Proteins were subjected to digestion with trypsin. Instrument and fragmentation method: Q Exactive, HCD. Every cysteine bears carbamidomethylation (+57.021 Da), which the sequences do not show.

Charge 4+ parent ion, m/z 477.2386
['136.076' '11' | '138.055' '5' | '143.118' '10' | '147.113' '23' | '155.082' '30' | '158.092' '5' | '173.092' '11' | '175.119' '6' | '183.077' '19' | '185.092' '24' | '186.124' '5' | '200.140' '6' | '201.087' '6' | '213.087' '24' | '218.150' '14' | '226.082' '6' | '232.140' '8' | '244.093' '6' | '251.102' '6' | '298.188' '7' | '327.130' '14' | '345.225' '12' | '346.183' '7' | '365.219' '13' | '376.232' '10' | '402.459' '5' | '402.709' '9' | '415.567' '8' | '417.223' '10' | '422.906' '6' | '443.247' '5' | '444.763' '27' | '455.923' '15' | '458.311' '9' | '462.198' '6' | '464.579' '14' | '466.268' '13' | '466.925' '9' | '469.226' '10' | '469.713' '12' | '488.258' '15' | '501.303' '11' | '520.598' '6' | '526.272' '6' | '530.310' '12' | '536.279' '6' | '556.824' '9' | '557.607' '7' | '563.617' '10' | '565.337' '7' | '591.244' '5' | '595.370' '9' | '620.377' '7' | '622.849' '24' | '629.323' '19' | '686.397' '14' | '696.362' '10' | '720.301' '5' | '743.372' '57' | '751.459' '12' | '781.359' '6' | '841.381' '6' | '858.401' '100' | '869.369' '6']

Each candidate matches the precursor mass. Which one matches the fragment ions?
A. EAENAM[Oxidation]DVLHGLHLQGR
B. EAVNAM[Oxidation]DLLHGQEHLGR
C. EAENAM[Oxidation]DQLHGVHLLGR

EAENAM[Oxidation]DQLHGVHLLGR, labeled C.

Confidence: 0.99
Fragment ions: 158.092 -> y1-NH3; 173.092 -> a2; 175.119 -> y1; 183.077 -> b2-H2O; 201.087 -> b2; 232.140 -> y2; 298.188 -> y5²⁺; 345.225 -> y3; 376.232 -> y7²⁺; 415.567 -> y11³⁺; 444.763 -> y8²⁺; 458.311 -> y4; 464.579 -> y12³⁺; 488.258 -> y13³⁺; 501.303 -> y9²⁺; 526.272 -> y14³⁺; 556.824 -> y10-NH3²⁺; 565.337 -> y10²⁺; 595.370 -> y5; 622.849 -> y11²⁺; 696.362 -> y12²⁺; 751.459 -> y7; 781.359 -> b14²⁺